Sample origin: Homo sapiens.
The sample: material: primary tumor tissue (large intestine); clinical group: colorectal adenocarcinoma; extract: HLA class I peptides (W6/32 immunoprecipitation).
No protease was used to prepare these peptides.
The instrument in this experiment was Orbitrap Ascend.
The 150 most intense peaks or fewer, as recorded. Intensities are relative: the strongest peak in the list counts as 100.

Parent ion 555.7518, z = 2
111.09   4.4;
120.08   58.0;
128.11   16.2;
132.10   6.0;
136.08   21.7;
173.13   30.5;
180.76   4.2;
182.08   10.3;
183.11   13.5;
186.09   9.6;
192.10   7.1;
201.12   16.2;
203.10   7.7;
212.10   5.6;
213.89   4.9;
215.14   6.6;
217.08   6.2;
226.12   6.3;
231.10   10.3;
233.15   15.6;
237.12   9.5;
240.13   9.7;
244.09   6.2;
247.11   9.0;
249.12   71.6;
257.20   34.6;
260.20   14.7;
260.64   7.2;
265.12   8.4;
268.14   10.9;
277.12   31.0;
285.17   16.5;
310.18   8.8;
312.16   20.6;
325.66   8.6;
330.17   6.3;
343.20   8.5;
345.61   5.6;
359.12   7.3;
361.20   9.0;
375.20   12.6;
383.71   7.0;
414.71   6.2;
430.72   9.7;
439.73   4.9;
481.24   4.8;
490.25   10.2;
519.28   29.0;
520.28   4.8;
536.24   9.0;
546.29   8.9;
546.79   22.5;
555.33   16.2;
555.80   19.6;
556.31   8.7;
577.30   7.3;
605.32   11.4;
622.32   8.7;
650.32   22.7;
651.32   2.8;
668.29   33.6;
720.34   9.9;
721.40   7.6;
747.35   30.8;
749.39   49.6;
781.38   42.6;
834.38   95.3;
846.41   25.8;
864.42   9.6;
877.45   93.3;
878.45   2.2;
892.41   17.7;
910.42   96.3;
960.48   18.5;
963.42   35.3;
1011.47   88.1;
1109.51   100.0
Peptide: FENDSEEKL
Chance of being right: 99%
Formula: C47H71N11O20; Explained intensity: 22%; Cleavages seen: 6 of 8; Species: Homo sapiens; Measured neutral mass: 1109.489 Da
Explained peaks:
132.10	y1 +L
260.20	y2 +K
605.32	y5 +SEE
720.34	y6 +D
834.38	y7 +N
963.42	y8 +E
277.12	b2 +FE
249.12	a2
359.12	int(END)
120.08	immonium F
Probably mixed in: VTEIDQDKY [z=2] - y1 182.08, b2 201.12, y2 310.18, b3 330.17, y5 668.29, y6 781.38, y7 910.42, y8 1011.47